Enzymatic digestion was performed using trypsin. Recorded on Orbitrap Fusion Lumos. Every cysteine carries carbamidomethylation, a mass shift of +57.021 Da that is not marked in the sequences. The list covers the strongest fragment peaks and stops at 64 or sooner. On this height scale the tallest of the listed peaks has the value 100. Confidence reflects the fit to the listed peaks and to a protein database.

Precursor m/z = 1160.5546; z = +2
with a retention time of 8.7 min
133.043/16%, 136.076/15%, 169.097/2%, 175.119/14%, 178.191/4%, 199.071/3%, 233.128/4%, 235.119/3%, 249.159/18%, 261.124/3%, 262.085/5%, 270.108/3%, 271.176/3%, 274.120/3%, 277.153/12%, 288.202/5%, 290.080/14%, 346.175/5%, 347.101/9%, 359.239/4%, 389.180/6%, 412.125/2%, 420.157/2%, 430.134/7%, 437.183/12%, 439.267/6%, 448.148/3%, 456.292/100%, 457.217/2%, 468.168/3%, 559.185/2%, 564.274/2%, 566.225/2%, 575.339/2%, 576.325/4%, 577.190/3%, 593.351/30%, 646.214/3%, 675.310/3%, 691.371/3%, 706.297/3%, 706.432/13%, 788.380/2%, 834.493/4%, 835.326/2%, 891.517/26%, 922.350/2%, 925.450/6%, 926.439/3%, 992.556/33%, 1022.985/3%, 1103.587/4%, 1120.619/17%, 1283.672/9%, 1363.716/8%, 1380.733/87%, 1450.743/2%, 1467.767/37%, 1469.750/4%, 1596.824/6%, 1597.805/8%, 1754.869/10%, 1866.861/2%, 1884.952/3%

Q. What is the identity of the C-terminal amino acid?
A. R, arginine.

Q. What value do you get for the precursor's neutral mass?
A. Neutral mass: 2319.095 Da; formula: (m/z − 1.00728) × 2.

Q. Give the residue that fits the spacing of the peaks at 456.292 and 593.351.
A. It works out to 137.059, which fits histidine (H) (residue mass 137.059).

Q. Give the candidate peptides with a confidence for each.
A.
1. YLCEGTESPYQTGQLHPAIR 99%

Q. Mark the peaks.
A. {"y4": 456.292, "y12": 1380.733, "y13": 1467.767, "y9": 992.556, "y5": 593.351, "y8": 891.517, "a2": 249.159, "y10": 1120.619, "imm(C(cam))": 133.043, "imm(Y)": 136.076, "y1": 175.119, "CE internal": 290.080, "y6": 706.432, "b2": 277.153, "b3": 437.183, "y16": 1754.869, "CEG internal": 347.101, "y11": 1283.672, "y12-17": 1363.716, "y14": 1596.824, "y4-17": 439.267, "PYQ internal": 389.180, "y2": 288.202, "CE-28 internal": 262.085, "y5-17": 576.325, "y3": 359.239, "y7": 834.493, "y10-17": 1103.587, "PY-28 internal": 233.128, "PYQTGQ internal": 675.310, "y2-17": 271.176, "CEGT internal": 448.148, "PY internal": 261.124, "LC internal": 274.120, "HP internal": 235.119, "y13-17": 1450.743, "b4": 566.225, "b8-18": 922.350, "PA internal": 169.097, "b7-18": 835.326}

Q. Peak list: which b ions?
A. b2, b3 and b4.